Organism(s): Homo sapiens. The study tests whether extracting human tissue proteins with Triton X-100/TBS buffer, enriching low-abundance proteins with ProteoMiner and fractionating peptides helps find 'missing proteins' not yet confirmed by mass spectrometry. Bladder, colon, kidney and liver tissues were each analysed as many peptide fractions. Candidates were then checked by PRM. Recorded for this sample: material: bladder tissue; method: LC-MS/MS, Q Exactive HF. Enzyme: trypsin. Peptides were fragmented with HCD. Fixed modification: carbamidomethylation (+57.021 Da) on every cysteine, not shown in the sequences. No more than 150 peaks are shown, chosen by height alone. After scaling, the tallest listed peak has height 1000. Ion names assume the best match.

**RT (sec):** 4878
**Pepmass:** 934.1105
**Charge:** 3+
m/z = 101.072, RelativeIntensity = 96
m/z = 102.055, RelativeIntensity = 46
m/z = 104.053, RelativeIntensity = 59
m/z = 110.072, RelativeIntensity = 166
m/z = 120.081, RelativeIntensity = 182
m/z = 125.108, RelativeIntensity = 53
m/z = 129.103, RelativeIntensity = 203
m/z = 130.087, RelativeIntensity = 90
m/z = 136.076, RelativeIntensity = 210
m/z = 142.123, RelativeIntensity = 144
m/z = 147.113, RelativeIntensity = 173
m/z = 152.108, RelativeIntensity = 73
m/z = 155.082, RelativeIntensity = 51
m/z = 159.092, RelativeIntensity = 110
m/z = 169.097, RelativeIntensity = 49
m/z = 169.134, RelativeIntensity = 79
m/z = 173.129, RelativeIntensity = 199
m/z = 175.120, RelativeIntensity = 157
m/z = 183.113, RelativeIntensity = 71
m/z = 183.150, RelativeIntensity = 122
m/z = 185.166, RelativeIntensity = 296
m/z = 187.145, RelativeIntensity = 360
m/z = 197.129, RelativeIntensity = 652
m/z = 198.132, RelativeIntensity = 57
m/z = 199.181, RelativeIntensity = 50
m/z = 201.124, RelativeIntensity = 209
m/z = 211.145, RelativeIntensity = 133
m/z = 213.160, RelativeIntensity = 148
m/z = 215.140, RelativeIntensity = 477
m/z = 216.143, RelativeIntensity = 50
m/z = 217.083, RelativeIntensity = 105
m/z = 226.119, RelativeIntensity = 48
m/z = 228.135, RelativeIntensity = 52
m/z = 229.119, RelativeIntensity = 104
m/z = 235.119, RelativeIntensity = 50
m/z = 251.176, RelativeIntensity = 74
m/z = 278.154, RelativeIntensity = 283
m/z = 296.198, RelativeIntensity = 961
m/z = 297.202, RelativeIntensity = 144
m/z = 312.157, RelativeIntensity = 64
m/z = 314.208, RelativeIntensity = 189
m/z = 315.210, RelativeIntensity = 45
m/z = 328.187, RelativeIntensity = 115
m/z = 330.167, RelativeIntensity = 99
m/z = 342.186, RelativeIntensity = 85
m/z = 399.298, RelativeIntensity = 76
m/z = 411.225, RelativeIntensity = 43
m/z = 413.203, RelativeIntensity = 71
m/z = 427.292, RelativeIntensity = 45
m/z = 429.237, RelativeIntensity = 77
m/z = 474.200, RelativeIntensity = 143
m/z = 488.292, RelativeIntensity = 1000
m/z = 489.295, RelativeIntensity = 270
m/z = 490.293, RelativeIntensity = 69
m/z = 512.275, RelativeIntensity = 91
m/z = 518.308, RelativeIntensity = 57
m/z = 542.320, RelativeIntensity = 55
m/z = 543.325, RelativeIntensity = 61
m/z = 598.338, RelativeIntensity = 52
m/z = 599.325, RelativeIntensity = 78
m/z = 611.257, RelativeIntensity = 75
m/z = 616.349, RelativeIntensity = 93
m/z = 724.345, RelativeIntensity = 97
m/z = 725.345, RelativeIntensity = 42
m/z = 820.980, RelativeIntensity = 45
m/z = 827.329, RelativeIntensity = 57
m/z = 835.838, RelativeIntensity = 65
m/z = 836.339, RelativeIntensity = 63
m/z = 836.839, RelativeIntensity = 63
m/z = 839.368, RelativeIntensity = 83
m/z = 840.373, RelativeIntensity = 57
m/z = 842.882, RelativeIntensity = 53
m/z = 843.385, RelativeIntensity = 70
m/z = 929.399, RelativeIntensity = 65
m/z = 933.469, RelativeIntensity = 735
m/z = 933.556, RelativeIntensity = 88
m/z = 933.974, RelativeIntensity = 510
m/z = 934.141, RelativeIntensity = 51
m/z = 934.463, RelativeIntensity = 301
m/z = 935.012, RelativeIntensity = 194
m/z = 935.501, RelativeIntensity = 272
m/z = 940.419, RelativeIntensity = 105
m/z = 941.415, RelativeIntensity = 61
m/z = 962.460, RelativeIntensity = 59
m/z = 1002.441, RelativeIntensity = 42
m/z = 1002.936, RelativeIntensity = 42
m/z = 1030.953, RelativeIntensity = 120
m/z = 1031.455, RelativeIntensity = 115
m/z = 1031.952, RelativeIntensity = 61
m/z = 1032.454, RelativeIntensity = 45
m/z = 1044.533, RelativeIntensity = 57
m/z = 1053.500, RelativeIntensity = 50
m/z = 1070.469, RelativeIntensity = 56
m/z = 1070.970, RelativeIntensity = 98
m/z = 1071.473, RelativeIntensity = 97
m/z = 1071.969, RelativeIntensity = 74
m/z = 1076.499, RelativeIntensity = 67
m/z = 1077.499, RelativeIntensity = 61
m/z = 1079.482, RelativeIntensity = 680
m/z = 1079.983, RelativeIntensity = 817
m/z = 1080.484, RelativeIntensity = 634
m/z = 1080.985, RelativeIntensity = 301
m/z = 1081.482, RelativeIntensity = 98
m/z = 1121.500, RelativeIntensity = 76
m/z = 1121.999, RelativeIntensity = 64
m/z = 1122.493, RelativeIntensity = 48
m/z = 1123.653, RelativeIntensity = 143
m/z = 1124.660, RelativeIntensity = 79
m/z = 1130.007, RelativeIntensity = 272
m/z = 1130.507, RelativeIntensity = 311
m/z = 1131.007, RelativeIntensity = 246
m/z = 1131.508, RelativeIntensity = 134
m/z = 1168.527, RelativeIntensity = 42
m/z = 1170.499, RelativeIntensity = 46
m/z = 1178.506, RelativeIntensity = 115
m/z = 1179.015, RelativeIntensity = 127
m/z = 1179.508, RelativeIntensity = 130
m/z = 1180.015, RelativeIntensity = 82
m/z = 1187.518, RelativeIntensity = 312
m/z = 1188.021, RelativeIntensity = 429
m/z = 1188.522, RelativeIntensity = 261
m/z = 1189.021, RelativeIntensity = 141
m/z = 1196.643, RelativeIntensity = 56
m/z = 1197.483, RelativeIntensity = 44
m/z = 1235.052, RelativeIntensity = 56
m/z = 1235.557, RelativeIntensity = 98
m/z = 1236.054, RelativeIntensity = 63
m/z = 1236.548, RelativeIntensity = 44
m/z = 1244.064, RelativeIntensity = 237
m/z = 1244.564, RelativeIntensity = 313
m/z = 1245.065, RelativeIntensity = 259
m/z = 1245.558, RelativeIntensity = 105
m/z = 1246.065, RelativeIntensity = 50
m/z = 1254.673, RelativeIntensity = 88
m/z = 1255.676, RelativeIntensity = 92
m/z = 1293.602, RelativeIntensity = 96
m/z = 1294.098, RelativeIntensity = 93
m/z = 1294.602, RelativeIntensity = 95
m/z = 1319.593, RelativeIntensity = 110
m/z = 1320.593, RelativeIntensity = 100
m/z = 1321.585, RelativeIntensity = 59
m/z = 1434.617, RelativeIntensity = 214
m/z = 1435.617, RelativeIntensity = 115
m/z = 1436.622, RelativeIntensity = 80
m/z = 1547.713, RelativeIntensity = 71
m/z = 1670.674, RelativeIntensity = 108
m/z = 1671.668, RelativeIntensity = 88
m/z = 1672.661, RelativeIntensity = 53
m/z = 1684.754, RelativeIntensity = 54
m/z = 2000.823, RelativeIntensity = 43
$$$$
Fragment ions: 101.072 -> imm. Q, 102.055 -> imm. E, 104.053 -> imm. M, 110.072 -> imm. H, 120.081 -> imm. F, 129.103 -> y1-18, 130.087 -> y1-17, 147.113 -> y1, 155.082 -> int(PG), 159.092 -> imm. W, 173.129 -> int(TV-28), 183.113 -> int(TV-18), 183.150 -> int(PI-28), 185.166 -> int(VI-28), 187.145 -> a2, 197.129 -> b2-18, 198.132 -> b2-18 iso1, 201.124 -> int(TV), 211.145 -> int(PI), 213.160 -> int(VI), 215.140 -> b2, 216.143 -> b2 iso1, 217.083 -> int(DT), 226.119 -> int(QP), 229.119 -> int(ID), 278.154 -> y2, 296.198 -> b3-18, 297.202 -> b3-18 iso1, 312.157 -> int(IDT-18), 314.208 -> b3, 315.210 -> b3 iso1, 328.187 -> int(VID), 330.167 -> int(IDT), 342.186 -> int(PIM), 399.298 -> a4, 427.292 -> b4, 429.237 -> int(TVID), 474.200 -> int(PGFGD), 488.292 -> y4, 489.295 -> y4 iso1, 542.320 -> b5, 599.325 -> y5-17, 611.257 -> int(PGFGDH), 616.349 -> y5, 842.882 -> y13^2, 843.385 -> y13^2 iso1, 962.460 -> y7, 1002.441 -> y16^2, 1002.936 -> y16^2 iso1, 1030.953 -> y17^2, 1031.455 -> y17^2 iso1, 1031.952 -> y17^2 iso2, 1032.454 -> y17^2 iso3, 1070.469 -> y18-18^2, 1070.970 -> y18-17^2, 1071.473 -> y18-17^2 iso1, 1071.969 -> y18-17^2 iso2, 1076.499 -> y8, 1077.499 -> y8 iso1, 1079.482 -> y18^2, 1079.983 -> y18^2 iso1, 1080.484 -> y18^2 iso2, 1080.985 -> y18^2 iso3, 1121.500 -> y19-17^2, 1121.999 -> y19-17^2 iso1, 1122.493 -> y19-17^2 iso2, 1130.007 -> y19^2, 1130.507 -> y19^2 iso1, 1131.007 -> y19^2 iso2, 1131.508 -> y19^2 iso3, 1178.506 -> y20-18^2, 1179.015 -> y20-18^2 iso1, 1179.508 -> y20-18^2 iso2, 1180.015 -> y20-18^2 iso3, 1187.518 -> y20^2, 1188.021 -> y20^2 iso1, 1188.522 -> y20^2 iso2, 1189.021 -> y20^2 iso3, 1235.052 -> y21-18^2, 1235.557 -> y21-17^2, 1236.054 -> y21-17^2 iso1, 1236.548 -> y21-17^2 iso2, 1244.064 -> y21^2, 1244.564 -> y21^2 iso1, 1245.065 -> y21^2 iso2, 1245.558 -> y21^2 iso3, 1293.602 -> y22^2, 1294.098 -> y22^2 iso1, 1294.602 -> y22^2 iso2, 1319.593 -> y10, 1320.593 -> y10 iso1, 1321.585 -> y10 iso2, 1434.617 -> y11, 1435.617 -> y11 iso1, 1436.622 -> y11 iso2, 1547.713 -> y12, 1684.754 -> y13
Peptide candidates:
* LTVIDTPGFGDHIN(deam)NENCWQPIMK (90%)
PTMs: deamidation on N14
Molecular formula: C123H186N32O39S2
Calculated mass: 2799.2996 Da
Matched intensity: 75%
Bond coverage: 17 of 23
Protein: Septin-9 (SEPTIN9, Q9UHD8)
Residues: 358-381
Species: Homo sapiens
Stretches of unproven order: L1-T2, F9-D11, N15-E16, C18-W19, P21-I22